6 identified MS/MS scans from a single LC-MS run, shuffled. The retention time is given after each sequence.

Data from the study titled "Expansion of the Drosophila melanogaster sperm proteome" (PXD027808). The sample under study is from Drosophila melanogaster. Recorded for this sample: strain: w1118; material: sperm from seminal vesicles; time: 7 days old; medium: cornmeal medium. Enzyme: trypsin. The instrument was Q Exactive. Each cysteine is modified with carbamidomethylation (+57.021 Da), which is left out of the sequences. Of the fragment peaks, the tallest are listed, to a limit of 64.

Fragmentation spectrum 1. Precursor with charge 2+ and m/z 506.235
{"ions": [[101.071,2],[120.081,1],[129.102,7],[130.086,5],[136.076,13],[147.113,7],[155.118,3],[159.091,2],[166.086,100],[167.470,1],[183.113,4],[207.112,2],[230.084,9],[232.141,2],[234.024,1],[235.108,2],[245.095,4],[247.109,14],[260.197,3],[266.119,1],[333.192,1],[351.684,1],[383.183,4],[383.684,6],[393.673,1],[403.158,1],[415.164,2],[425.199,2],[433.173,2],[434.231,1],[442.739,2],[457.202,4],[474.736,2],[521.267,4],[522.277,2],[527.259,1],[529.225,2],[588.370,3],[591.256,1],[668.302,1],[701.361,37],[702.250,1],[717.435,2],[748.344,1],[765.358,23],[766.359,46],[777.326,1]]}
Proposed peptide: VM[Oxidation]PM[Oxidation]STWK, probability 99%
Fragment annotation: y1-H2O 129.102, y1-NH3 130.086, y1 147.113, Imm-W 159.091, b2-CH4SO 183.113, b2 247.109, y2 333.192, y6++ 383.183, y3 434.231, y4 521.267, y5 668.302, y6-CH4SO 701.361, y6-NH3 748.344, y6 765.358
RT (min): 39.6

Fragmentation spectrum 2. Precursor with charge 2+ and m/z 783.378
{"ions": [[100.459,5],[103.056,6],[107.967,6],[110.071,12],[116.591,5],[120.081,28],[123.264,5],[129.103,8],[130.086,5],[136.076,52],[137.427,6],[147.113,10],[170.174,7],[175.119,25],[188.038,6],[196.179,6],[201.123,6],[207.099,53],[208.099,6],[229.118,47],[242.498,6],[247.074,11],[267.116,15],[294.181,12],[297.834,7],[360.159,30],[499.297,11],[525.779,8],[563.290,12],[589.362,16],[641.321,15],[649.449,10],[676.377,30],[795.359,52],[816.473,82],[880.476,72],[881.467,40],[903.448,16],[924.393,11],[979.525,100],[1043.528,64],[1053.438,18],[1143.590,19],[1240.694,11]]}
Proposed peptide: IDMYYGFIQM[Oxidation]LR, probability 99%
Fragment annotation: Imm-F 120.081, Imm-Y 136.076, y1 175.119, a2 201.123, b2 229.118, b3 360.159, y4-CH4SO 499.297, y4 563.290, y5 676.377, y7-CH4SO 816.473, y7 880.476, y8 1043.528
RT (min): 84.7

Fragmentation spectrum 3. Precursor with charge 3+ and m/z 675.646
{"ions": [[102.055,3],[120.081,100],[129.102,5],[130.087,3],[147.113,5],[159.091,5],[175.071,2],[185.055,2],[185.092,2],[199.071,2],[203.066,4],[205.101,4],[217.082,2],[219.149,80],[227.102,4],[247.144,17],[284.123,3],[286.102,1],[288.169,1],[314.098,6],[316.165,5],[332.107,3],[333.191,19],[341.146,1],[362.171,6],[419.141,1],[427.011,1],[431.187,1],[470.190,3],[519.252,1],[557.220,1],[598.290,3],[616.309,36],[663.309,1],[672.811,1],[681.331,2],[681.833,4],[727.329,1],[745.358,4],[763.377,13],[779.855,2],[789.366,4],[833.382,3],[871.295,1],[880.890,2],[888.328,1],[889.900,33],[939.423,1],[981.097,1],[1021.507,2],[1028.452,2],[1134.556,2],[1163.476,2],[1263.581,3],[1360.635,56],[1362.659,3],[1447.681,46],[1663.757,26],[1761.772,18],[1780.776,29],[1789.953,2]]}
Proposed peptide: FVDSESPENEKFPGEWK, probability 99%
Fragment annotation: Imm-E 102.055, Imm-F 120.081, y1-H2O 129.102, y1-NH3 130.087, y1 147.113, Imm-W 159.091, internal DS-CO 175.071, internal DS-H2O 185.055, internal SP 185.092, internal SE-H2O 199.071, internal DS 203.066, internal SE 217.082, a2 219.149, internal PE 227.102, b2 247.144, internal PGE 284.123, internal DSE-H2O 314.098, y2-NH3 316.165, internal DSE 332.107, y2 333.191, internal PEN 341.146, b3 362.171, internal DSES 419.141, b4-H2O 431.187, internal PENE 470.190, y4 519.252, y5-H2O 598.290, y5 616.309, y6-H2O 745.358, y6 763.377, y13-H2O++ 779.855, y15-H2O++ 880.890, y15++ 889.900, y16++ 939.423, y9 1134.556, y12 1447.681, y14 1663.757, y15-NH3 1761.772
RT (min): 60.3

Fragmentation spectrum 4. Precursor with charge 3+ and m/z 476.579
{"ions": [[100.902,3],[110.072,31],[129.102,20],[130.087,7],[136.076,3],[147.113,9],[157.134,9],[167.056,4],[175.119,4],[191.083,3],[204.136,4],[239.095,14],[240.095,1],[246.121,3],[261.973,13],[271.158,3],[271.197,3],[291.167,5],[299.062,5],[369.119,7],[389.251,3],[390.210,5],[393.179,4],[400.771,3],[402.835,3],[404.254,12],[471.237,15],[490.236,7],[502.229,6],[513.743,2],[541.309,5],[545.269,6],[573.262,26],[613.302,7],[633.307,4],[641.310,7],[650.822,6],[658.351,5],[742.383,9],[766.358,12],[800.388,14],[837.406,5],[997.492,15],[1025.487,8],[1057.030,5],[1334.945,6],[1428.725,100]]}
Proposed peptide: TDREAINSHLSGK, probability 99%
Fragment annotation: Imm-H 110.072, y1-H2O 129.102, y1-NH3 130.087, y1 147.113, y2 204.136, y5++ 271.158, y3 291.167, y4 404.254, b4 502.229, y5 541.309, a5 545.269, b5 573.262, b12++ 641.310, y7 742.383, b7 800.388
RT (min): 35.7

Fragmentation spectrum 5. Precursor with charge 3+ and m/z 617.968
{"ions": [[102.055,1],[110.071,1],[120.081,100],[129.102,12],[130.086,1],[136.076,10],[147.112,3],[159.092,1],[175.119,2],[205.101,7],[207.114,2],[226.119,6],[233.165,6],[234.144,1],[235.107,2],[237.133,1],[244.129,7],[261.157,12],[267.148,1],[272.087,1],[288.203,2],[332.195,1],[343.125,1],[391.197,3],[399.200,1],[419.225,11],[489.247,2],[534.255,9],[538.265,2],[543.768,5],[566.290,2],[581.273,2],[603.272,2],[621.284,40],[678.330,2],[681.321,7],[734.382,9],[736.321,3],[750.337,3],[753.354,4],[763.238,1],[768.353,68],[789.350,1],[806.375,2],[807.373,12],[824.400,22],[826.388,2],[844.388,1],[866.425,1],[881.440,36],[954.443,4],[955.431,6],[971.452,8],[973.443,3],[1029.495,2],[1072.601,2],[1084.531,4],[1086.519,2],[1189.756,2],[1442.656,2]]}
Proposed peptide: DKFFTNAFLFSDSANK, probability 99%
Fragment annotation: Imm-F 120.081, y1-H2O 129.102, y1-NH3 130.086, y1 147.112, internal FS-CO 207.114, b2-H2O 226.119, internal FS 235.107, b2 244.129, y2 261.157, y3 332.195, b3 391.197, y4 419.225, y5 534.255, b4 538.265, y6-H2O 603.272, y6 621.284, b6-NH3 736.321, y7-H2O 750.337, b6 753.354, y7 768.353, b7-H2O 806.375, b7-NH3 807.373, b7 824.400, b15-H2O++ 844.388, y8 881.440, b8-NH3 954.443, b8 971.452, b9 1084.531
RT (min): 79.1

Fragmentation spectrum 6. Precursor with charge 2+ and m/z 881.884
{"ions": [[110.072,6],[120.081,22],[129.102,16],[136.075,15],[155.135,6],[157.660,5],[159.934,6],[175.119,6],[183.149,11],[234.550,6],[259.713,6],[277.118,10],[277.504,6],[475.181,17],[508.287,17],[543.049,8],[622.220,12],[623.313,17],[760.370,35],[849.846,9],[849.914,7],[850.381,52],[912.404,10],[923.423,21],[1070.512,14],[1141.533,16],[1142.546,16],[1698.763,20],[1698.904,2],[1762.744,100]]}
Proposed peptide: [Gln->pyro-Glu]-QSFEM[Oxidation]AFYHDGIYR, probability 99%
Fragment annotation: Imm-H 110.072, Imm-F 120.081, Imm-Y 136.075, y1 175.119, internal FE 277.118, b4 475.181, y4 508.287, b5 622.220, y5 623.313, y6 760.370, y7 923.423, y8 1070.512, y9 1141.533, y9 M+1 1142.546, p 1762.744
RT (min): 76.4